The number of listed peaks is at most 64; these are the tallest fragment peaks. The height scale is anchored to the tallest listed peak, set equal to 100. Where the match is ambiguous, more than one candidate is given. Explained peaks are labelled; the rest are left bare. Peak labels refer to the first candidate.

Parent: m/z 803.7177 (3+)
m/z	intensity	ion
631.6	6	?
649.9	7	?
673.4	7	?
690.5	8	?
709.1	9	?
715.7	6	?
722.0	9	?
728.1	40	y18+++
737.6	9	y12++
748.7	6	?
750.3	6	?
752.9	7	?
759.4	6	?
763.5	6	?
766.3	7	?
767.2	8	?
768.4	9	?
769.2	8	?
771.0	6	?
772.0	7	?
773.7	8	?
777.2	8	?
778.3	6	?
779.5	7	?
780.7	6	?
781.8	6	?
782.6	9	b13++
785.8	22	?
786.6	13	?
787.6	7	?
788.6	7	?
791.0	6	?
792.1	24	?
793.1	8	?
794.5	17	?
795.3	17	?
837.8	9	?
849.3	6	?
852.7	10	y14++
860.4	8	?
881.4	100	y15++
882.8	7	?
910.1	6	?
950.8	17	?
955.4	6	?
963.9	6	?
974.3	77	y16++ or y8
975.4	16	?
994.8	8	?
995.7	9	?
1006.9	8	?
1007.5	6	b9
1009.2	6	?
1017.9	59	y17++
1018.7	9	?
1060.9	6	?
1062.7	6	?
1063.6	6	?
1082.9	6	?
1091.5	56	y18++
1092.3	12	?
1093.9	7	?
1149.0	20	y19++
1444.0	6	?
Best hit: IDFSWGDDAYHQETLENLKK, probability 99%
Molecular formula: C108H157N27O36 | Precursor error: +1.2 ppm | Intensity explained: 46% | Bonds covered: 8 of 19 | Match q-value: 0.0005

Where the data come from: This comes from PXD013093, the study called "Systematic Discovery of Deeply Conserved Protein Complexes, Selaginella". The specimen is from Selaginella moellendorffii. Conditions of this sample: run type: fraction series; material: green tissue; extract: native protein extract, size exclusion chromatography; fraction: SEC fraction 26. Digestion was done with trypsin. Instrument used: Orbitrap Fusion Lumos. Fragment m/z values are accurate only to about 0.5.